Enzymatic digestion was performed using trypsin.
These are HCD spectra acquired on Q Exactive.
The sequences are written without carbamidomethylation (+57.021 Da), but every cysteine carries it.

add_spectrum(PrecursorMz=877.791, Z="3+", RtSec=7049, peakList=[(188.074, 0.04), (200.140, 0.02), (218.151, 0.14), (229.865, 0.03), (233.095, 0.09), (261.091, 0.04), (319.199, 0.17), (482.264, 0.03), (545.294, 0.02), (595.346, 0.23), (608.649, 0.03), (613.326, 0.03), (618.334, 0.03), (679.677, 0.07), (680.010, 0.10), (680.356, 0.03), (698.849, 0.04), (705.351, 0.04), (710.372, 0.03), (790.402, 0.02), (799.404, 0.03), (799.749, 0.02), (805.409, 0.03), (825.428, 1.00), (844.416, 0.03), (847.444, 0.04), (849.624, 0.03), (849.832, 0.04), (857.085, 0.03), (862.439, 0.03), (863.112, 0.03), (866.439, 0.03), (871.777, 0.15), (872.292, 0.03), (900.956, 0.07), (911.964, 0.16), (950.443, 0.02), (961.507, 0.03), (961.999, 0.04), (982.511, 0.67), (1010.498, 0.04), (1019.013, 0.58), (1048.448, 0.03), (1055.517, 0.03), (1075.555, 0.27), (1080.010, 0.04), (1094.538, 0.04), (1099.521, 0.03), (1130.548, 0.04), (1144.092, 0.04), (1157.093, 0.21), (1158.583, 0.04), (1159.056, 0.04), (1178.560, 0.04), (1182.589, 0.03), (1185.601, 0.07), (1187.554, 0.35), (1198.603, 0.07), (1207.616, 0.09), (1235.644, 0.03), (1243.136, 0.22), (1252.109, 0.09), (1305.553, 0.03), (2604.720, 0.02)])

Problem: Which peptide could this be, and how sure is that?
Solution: {"IHAREIFDSRGNPTVEVDLYTAK": "99%"}

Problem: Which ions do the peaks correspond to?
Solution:
y2-H2O 200.14
y2 218.15
y3 319.20
y4 482.26
y5 595.35
b10^2 613.33
y11^2 618.33
b12^2 698.85
y6 710.37
y15^2 825.43
b15^2 847.44
p-H2O^3 871.78
b16^2 911.96
b17^2 961.51
b8 982.51
b18-NH3^2 1010.50
b18^2 1019.01
b19^2 1075.56
b20^2 1157.09
y21-NH3^2 1182.59
b21-H2O^2 1198.60
b21^2 1207.62
y11 1235.64
b22^2 1243.14

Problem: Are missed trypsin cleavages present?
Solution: Missed after R4 and R10; count 2.

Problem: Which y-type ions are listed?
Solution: y2, y3, y4, y5, y6, y11 and y15.

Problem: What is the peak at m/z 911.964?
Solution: The signal at m/z 911.964 is annotated b16^2: the first 16 residues (IHAREIFDSRGNPTVE), charge 2+.